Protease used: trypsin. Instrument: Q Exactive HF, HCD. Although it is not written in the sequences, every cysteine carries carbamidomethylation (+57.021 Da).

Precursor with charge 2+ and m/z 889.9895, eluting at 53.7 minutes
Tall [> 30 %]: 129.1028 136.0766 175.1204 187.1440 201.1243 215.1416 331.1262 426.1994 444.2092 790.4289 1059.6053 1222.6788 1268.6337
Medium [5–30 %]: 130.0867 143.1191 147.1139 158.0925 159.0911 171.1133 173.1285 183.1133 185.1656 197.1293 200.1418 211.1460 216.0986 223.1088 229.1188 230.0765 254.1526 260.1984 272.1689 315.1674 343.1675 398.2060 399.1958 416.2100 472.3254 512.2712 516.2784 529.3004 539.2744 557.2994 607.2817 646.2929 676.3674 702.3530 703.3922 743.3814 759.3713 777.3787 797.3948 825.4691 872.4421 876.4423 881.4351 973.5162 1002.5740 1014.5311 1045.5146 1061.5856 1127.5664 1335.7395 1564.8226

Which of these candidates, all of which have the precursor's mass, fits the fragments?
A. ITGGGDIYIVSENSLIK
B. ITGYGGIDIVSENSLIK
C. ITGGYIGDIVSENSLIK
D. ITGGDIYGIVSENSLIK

Choice D (ITGGDIYGIVSENSLIK). Count of matched b and y ions: 8 for A, 8 for B, 8 for C and 13 for D.

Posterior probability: 99%
Peak annotations:
147.1139  y1
260.1984  y2
703.3922  y6
790.4289  y7
1002.5740  y9
1059.6053  y10
1222.6788  y11
1335.7395  y12
1564.8226  y15
215.1416  b2
444.2092  b5
557.2994  b6
777.3787  b8
129.1028  y1-H2O
130.0867  y1-NH3
197.1293  b2-H2O
254.1526  b3-H2O
426.1994  b5-H2O
539.2744  b6-H2O
702.3530  b7-H2O
759.3713  b8-H2O
872.4421  b9-H2O
187.1440  a2
529.3004  a6
143.1191  int(GI-CO)
171.1133  int(GI)
173.1285  int(SL-CO)
183.1133  int(SL-H2O)
201.1243  int(SL)
216.0986  int(TGG)
229.1188  int(DI)
230.0765  int(GGD)
315.1674  int(NSL)
331.1262  int(SEN)
136.0766  Imm-Y